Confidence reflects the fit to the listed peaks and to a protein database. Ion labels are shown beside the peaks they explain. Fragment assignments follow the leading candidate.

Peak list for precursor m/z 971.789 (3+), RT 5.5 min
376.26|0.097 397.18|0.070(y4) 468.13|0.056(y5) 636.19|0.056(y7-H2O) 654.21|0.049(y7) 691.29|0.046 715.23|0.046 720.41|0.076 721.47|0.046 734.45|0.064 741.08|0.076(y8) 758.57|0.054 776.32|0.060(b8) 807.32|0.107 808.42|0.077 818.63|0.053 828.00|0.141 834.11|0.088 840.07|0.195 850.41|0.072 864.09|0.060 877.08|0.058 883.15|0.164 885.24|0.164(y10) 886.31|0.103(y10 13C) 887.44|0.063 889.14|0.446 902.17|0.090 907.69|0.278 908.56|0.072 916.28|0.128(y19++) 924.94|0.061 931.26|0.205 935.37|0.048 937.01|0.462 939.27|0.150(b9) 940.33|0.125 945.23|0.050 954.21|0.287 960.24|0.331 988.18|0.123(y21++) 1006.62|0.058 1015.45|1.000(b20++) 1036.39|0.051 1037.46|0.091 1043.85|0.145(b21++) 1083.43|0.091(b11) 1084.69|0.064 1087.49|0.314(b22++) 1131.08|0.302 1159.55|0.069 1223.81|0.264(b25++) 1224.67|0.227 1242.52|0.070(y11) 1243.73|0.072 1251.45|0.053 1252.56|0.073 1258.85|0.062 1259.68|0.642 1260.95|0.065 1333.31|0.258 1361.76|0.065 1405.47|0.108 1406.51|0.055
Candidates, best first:
1. [TMT6plex]-GGSSSGGGYGSGGGGSSSVK[TMT6plex]GSSGEAFGSS (90%)
Chemical formula: C112[13C]8H187N33[15N]2O49; Calculated monoisotopic mass: 2912.3426 Da; Bond coverage: 10 of 29; Organism: Homo sapiens; Observed mass: 2912.345 Da; Specificity: one end was not made by the enzyme; Order taken from the database: G1-G8, G10-S11, G12-V19, G24-E25, F27-S30

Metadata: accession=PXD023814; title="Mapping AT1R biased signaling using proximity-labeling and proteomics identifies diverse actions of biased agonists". The sample is from Homo sapiens. Conditions of this sample: material: cells (streptavidin-enriched proximity-labeled proteins); genotype: doxycycline-inducible AT1R-APEX overexpression; extract: biotin-streptavidin enrichment; method: TMT multiplexed labeling, Orbitrap. Digestion was done with trypsin. Ions fragmented via CID. Fragment m/z values are accurate only to about 0.5.